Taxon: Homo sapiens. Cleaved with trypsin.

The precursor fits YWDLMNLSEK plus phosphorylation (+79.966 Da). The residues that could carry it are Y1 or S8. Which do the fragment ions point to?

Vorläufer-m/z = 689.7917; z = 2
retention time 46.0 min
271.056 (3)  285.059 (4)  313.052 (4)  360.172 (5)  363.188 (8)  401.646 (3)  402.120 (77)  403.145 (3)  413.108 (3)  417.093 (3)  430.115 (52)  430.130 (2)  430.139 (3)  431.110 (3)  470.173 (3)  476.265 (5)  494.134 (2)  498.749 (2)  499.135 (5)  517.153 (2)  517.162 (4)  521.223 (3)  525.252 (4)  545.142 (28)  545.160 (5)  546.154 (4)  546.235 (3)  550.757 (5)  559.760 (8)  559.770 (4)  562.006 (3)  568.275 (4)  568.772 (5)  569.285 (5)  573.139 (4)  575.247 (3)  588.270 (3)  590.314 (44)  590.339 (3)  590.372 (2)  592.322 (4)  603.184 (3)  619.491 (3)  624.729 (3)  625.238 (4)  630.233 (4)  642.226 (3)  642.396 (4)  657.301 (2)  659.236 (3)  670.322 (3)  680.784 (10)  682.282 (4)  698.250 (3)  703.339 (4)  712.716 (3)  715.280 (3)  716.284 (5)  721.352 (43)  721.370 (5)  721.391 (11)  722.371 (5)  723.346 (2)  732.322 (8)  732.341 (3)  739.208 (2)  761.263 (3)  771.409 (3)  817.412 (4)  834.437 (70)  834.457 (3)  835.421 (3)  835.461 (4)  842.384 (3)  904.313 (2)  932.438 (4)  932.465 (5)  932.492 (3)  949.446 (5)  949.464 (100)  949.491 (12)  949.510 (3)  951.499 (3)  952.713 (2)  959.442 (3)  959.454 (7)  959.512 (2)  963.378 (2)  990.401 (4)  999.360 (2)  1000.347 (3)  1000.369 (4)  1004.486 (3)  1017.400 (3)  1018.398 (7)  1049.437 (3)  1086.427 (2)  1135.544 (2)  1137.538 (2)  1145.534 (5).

Fits Y1, not S8: b2 at 430.115, y7 at 834.437 and y8 at 949.464. The modification is located at Y1, i.e. Y[Phospho]WDLMNLSEK.

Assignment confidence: secure
Assigned peaks: {"y3": 363.188, "a2": 402.120, "b2": 430.115, "b3": 545.142, "internal-WDLM": 546.235, "y9-NH3^2+": 559.760, "y9^2+": 568.275, "y9^2+ isotope": 568.772, "y5": 590.314, "precursor-H2O^2+": 680.784, "y6-H2O": 703.339, "y6": 721.352, "y7-NH3": 817.412, "y7": 834.437, "y8-NH3": 932.438, "y8": 949.464, "b7-NH3": 999.360, "y9": 1135.544}